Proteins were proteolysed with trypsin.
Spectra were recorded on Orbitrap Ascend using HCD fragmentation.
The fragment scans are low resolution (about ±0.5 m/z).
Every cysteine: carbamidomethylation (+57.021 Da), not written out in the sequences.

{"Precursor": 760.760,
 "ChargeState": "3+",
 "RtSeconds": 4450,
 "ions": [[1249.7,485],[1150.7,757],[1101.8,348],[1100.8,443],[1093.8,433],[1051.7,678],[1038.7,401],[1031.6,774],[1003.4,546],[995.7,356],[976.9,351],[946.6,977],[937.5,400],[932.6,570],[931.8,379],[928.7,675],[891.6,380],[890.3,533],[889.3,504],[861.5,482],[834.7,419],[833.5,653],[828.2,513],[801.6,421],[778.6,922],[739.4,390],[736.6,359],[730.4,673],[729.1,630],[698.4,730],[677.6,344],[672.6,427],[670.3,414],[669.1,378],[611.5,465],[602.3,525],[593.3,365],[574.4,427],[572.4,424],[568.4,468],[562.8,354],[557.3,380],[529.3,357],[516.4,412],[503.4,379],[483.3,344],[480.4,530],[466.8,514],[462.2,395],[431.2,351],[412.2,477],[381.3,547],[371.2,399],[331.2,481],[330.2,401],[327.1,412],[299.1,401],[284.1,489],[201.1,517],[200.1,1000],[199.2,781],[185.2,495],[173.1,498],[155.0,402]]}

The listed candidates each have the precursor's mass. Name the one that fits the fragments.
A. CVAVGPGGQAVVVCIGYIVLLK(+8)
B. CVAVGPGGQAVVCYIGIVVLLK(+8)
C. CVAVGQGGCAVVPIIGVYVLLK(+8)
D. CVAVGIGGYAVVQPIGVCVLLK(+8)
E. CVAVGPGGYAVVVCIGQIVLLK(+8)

Option E, CVAVGPGGYAVVVCIGQIVLLK(+8). b and y ions matched to peaks: 6 for A, 6 for B, 9 for C, 6 for D and 14 for E.

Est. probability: 0.99
Identified fragments: 381.3 y3, 480.4 y4, 778.6 y7, 891.6 y8, 1051.7 y9, 1150.7 y10, 331.2 b3, 698.4 b8, 861.5 b9, 1031.6 b11, 516.4 b11++